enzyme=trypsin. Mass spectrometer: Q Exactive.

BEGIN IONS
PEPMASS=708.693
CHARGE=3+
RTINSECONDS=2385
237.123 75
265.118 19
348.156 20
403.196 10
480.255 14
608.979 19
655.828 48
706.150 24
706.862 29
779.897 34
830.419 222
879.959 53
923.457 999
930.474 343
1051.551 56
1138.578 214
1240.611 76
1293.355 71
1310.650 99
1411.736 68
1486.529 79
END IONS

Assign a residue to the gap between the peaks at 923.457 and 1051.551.
Spacing 128.094 -> lysine (K), residue mass 128.095.

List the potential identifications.
TYTVTFTATSKPSGTTSFAR
Confidence: 99%
Alternatives: none

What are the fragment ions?
923.457 is y(9) | 930.474 is y(18) 2+ | 830.419 is y(16) 2+ | 1138.578 is y(11) | 1310.650 is y(13) | 237.123 is a(2) | 1411.736 is y(14) | 1051.551 is y(10) | 879.959 is y(17) 2+ | 655.828 is y(13) 2+ | 779.897 is y(15) 2+ | 348.156 is b(3)-H2O | 265.118 is b(2) | 480.255 is y(4)